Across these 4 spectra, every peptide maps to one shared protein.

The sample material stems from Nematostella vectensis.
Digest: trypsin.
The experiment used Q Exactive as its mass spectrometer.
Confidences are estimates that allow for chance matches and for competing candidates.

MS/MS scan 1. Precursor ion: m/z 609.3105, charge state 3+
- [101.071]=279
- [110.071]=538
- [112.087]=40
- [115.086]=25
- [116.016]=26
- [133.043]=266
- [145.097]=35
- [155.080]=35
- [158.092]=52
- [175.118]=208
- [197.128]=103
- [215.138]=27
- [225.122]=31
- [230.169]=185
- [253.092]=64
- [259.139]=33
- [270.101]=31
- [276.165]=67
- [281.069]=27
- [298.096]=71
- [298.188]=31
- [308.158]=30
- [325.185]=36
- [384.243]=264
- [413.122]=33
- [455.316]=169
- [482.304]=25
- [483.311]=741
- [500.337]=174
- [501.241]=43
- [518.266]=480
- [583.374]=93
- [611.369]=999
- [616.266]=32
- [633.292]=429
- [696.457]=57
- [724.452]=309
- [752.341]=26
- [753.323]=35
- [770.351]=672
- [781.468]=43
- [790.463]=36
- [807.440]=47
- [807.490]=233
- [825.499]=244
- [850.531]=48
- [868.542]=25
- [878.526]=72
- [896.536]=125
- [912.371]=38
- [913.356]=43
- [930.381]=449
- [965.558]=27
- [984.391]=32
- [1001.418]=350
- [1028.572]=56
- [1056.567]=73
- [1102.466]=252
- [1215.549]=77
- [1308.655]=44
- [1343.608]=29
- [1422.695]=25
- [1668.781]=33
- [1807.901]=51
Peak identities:
- 175.118: y1 +R
- 276.165: y2 +T
- 518.266: y4 +NQ
- 633.292: y5 +D
- 770.351: y6 +H
- 930.381: y7 +C(+57.02)
- 1001.418: y8 +A
- 1102.466: y9 +T
- 1215.549: y10 +L
- 1343.608: y11 +Q
- 384.243: b2 +(+229.16)-PG
- 483.311: b3 +V
- 611.369: b4 +Q
- 724.452: b5 +L
- 825.499: b6 +T
- 896.536: b7 +A
- 1056.567: b8 +C(+57.02)
- 1308.655: b10 +HD
- 1422.695: b11 +N
- 158.092: y1-NH3
- 259.139: y2-NH3
- 501.241: y4-NH3
- 616.266: y5-NH3
- 752.341: y6-H2O
- 753.323: y6-NH3
- 912.371: y7-H2O
- 913.356: y7-NH3
- 984.391: y8-NH3
- 807.490: b6-H2O
- 878.526: b7-H2O
- 455.316: a3
- 583.374: a4
- 696.457: a5
- 868.542: a7
- 1028.572: a8
- 197.128: internal LT-H2O
- 215.138: internal LT
- 253.092: internal HD
- 270.101: internal C(+57.02)H-CO
- 298.096: internal C(+57.02)H
- 413.122: internal C(+57.02)HD
- 101.071: immonium Q
- 110.071: immonium H
- 112.087: immonium R-NH3
- 133.043: immonium C(cam)
- 230.169: intact tag
Putative peptide: (+229.16)-PGVQLTAC(+57.02)HDNQTR, 99%

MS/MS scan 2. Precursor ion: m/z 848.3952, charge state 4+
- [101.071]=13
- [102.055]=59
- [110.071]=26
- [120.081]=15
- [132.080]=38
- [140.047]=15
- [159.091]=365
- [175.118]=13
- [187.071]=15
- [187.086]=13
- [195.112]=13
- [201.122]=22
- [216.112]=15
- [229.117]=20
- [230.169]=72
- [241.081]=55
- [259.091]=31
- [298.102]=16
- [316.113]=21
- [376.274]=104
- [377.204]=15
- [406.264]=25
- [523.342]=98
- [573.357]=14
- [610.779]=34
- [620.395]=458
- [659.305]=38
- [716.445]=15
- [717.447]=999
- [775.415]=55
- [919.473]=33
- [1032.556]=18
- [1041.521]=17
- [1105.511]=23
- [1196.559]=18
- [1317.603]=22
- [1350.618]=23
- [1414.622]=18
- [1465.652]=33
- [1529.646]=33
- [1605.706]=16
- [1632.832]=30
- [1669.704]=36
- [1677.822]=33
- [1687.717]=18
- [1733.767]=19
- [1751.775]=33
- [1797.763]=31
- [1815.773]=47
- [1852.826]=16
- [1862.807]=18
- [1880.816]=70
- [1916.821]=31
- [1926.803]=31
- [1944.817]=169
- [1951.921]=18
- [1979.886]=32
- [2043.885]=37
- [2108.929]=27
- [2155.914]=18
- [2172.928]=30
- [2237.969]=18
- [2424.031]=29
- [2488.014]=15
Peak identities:
- 376.274: y1 +K(+229.16)
- 523.342: y2 +F
- 620.395: y3 +P
- 717.447: y4 +P
- 377.204: b1 +(+229.16)-M(+15.99)
- 1105.511: b7
- 1414.622: b10 +GHD
- 1529.646: b11 +N(+0.98)
- 1687.717: b13 +GT
- 1815.773: b14 +Q
- 1944.817: b15 +E
- 2043.885: b16 +V
- 2172.928: b17 +E
- 2488.014: b20 +EEG
- 573.357: b3-CH4SO
- 775.415: b5-CH4SO
- 1041.521: b7-CH4SO
- 1350.618: b10-CH4SO
- 1465.652: b11-CH4SO
- 1669.704: b13-H2O
- 1751.775: b14-CH4SO
- 1797.763: b14-H2O
- 1880.816: b15-CH4SO
- 1926.803: b15-H2O
- 1979.886: b16-CH4SO
- 2108.929: b17-CH4SO
- 2155.914: b17-NH3
- 2237.969: b18-CH4SO
- 2424.031: b20-CH4SO
- 1916.821: a15
- 187.071: internal EG
- 195.112: internal PP
- 201.122: internal IS
- 229.117: internal EV
- 241.081: internal EE-H2O
- 259.091: internal EE
- 298.102: internal EEG-H2O
- 316.113: internal EEG
- 101.071: immonium Q
- 102.055: immonium E
- 110.071: immonium H
- 120.081: immonium F
- 159.091: immonium W
- 230.169: intact tag
Putative peptide: (+229.16)-M(+15.99)FISDHEGHDN(+0.98)GTQEVEEEGWPPFK(+229.16), 95%

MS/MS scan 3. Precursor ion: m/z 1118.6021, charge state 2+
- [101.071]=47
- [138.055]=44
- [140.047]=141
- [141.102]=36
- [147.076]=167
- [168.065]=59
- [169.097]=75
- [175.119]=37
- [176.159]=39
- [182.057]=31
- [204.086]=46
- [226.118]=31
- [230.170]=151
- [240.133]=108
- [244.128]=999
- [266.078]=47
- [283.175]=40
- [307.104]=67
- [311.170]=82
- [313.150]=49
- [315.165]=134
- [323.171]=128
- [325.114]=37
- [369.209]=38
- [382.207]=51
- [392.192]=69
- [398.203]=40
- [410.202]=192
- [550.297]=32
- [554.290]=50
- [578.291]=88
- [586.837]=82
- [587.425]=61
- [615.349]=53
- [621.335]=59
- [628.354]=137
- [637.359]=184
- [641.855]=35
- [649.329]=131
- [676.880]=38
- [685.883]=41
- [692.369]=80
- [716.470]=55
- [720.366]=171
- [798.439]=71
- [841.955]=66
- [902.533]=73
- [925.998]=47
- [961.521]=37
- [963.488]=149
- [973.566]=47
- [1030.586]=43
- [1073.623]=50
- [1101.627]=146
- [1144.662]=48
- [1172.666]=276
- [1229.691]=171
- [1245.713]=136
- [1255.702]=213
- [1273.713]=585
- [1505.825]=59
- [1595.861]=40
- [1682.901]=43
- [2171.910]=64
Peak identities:
- 147.076: y1 +Q
- 244.128: y2 +P
- 315.165: y3 +A
- 554.290: y6 +PAA
- 963.488: y10
- 587.425: b1 +(+229.16)-K(+229.16)
- 716.470: b2 +E
- 902.533: b4 +GE
- 973.566: b5 +A
- 1030.586: b6 +G
- 1101.627: b7 +A
- 1172.666: b8 +A
- 1273.713: b9 +T
- 637.359: b9^2
- 685.883: b10^2 +P
- 1595.861: b12 +PQ
- 798.439: b12^2
- 1682.901: b13 +S
- 841.955: b13^2
- 925.998: b15^2 +PA
- 961.521: b16^2 +A
- 226.118: y2-H2O
- 1255.702: b9-H2O
- 628.354: b9-H2O^2
- 676.880: b10-H2O^2
- 1144.662: a8
- 1245.713: a9
- 141.102: internal PA-CO
- 169.097: internal PA
- 240.133: internal PAA
- 311.170: internal PAAA
- 313.150: internal PQS
- 323.171: internal PPQ
- 410.202: internal PPQS
- 578.291: internal PPQSPA
- 101.071: immonium Q
- 230.170: intact tag
Putative peptide: (+229.16)-K(+229.16)EGEAGAATPPQSPAAAPQ, 99%

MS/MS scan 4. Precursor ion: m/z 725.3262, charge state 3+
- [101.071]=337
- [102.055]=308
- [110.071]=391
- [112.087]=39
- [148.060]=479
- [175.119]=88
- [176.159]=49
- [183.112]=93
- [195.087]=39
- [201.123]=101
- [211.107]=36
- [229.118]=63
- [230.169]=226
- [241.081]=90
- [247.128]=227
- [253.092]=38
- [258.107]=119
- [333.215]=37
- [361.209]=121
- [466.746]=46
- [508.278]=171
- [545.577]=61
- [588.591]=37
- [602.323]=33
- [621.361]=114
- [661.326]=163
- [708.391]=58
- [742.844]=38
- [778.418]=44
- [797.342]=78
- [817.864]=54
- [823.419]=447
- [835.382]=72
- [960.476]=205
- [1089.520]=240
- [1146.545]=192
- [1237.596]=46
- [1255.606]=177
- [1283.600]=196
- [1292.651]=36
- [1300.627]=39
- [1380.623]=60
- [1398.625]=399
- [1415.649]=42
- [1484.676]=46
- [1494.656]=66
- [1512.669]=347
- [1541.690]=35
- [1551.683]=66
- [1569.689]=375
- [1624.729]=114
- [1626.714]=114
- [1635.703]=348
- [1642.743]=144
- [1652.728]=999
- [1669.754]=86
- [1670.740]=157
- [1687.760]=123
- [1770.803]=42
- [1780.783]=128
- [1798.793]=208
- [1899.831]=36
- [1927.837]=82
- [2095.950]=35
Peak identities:
- 148.060: y1 +E
- 247.128: y2 +V
- 361.209: b1 +(+229.16)-M
- 508.278: b2 +F
- 621.361: b3 +I
- 708.391: b4 +S
- 823.419: b5 +D
- 960.476: b6 +H
- 1089.520: b7 +E
- 1146.545: b8 +G
- 1283.600: b9 +H
- 1398.625: b10 +D
- 1512.669: b11 +N
- 1569.689: b12 +G
- 1670.740: b13 +T
- 1798.793: b14 +Q
- 1927.837: b15 +E
- 229.118: y2-H2O
- 1380.623: b10-H2O
- 1494.656: b11-H2O
- 1551.683: b12-H2O
- 1652.728: b13-H2O
- 1780.783: b14-H2O
- 333.215: a1
- 1255.606: a9
- 1484.676: a11
- 1541.690: a12
- 1642.743: a13
- 1770.803: a14
- 1899.831: a15
- 183.112: internal IS-H2O
- 195.087: internal GH
- 201.123: internal IS
- 253.092: internal DH
- 258.107: internal QE
- 101.071: immonium Q
- 102.055: immonium E
- 110.071: immonium H
- 230.169: intact tag
Putative peptide: (+229.16)-MFISDHEGHDNGTQEVE, 99%

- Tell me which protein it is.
  Lethal giant larvae homologue 2 domain-containing protein (NEMVEDRAFT_v1g85009, A7RKR7).

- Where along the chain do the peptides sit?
  PGVQLTACHDNQTR (67-80), MFISDHEGHDNGTQEVE (465-481), MFISDHEGHDNGTQEVEEEGWPPFK (465-489), KEGEAGAATPPQSPAAAPQ (670-688).

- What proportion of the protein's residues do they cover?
  The peptides include 58 of the 920 residues of the protein (6%).